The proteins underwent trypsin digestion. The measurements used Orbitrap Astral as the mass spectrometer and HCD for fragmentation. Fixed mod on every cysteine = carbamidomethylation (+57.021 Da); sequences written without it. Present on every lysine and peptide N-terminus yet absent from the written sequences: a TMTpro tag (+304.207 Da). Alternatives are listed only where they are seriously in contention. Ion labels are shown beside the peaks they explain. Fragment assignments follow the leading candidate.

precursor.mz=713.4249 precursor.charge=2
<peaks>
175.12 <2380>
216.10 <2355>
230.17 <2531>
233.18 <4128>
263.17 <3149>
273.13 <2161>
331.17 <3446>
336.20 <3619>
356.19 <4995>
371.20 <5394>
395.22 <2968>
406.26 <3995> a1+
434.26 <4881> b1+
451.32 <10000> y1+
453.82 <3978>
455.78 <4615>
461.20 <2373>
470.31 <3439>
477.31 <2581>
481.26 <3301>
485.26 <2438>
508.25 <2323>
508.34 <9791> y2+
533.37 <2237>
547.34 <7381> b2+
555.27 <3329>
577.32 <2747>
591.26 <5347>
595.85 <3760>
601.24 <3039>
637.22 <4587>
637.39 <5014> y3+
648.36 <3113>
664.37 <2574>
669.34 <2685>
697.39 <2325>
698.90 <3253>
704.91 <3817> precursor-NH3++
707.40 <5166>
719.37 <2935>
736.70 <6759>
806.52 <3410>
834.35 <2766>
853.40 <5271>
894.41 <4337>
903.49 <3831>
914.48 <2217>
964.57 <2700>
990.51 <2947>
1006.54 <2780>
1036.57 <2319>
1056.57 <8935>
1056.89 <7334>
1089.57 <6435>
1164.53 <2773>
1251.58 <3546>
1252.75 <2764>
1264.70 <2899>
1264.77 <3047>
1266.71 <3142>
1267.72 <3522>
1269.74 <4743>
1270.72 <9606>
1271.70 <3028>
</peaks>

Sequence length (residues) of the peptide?
7 residues long.

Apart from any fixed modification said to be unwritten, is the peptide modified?
None to report.

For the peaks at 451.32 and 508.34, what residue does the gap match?
The step is 57.02; glycine (G) has residue mass 57.02 and matches it.

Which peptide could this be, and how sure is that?
ELLEEGK
Estimated confidence: fairly confident, 95%

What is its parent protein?
Leukocyte receptor cluster member 1 (LENG1, Q96BZ8), residues 81 to 87.

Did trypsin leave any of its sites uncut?
The peptide contains none.

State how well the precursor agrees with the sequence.
Taking 713.4259 as the calculated m/z, the error equals -1.4 ppm.